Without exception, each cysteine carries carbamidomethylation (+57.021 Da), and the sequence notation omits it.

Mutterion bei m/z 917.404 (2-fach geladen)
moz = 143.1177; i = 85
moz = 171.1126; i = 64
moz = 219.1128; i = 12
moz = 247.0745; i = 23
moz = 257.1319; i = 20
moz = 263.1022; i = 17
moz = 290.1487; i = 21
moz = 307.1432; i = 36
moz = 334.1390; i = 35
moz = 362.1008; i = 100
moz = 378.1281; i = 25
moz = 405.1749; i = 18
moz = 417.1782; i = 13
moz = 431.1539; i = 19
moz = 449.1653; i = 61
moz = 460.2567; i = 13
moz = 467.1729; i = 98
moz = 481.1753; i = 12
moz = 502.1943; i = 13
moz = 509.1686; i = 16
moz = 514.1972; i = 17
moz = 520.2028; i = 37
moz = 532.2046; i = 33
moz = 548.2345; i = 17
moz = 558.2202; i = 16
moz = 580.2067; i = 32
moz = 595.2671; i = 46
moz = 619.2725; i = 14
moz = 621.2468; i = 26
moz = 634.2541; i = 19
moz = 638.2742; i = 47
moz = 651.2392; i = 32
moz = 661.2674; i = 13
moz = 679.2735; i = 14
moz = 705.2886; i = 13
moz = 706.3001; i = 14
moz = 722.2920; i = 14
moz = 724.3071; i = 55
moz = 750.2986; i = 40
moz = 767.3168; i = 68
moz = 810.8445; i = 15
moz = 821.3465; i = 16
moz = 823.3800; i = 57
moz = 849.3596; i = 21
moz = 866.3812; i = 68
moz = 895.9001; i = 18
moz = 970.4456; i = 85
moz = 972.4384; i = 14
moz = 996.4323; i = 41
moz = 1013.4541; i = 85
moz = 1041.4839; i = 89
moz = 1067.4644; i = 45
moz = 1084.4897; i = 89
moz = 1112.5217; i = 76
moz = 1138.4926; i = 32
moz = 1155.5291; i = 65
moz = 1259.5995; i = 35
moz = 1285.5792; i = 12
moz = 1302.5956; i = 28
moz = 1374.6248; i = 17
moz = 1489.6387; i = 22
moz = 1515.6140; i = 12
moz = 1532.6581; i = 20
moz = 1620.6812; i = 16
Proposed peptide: AVMDDFAAFVEK[Carbamyl]CCK, probability 0.95
Protein: Albumin (ALB, P02768) | Taxon: Homo sapiens | Precursor neutral mass: 1832.793 Da | Order taken from the database: A1-V2, C14-K15
What each peak is: int(MDD) = 362.1008 | y3 = 467.1729 | y8 = 1084.4897 | a2 = 143.1177 | y7 = 1013.4541 | y5 = 767.3168 | y6 = 866.3812 | y9 = 1155.5291 | b2 = 171.1126 | y3-H2O = 449.1653 | y4 = 638.2742 | y8-NH3 = 1067.4644 | y7-NH3 = 996.4323 | y2 = 307.1432 | int(DFA) = 334.1390 | b5 = 532.2046 | y9-NH3 = 1138.4926 | y10 = 1302.5956 | y4-NH3 = 621.2468 | int(DDF) = 378.1281 | int(MD) = 247.0745 | int(FAA) = 290.1487 | y6-NH3 = 849.3596 | y12 = 1532.6581 | int(DFAA) = 405.1749 | int(DF) = 263.1022 | b5-H2O = 514.1972 | int(MDDF) = 509.1686 | b8 = 821.3465 | b6 = 679.2735 | b6-H2O = 661.2674 | b4 = 417.1782 | int(FA) = 219.1128 | y10-NH3 = 1285.5792 | y12-NH3 = 1515.6140

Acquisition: The sample derives from Homo sapiens. Conditions of this sample: strain: LoVo. Enzyme used for proteolysis: trypsin. Fragmentation mode: HCD.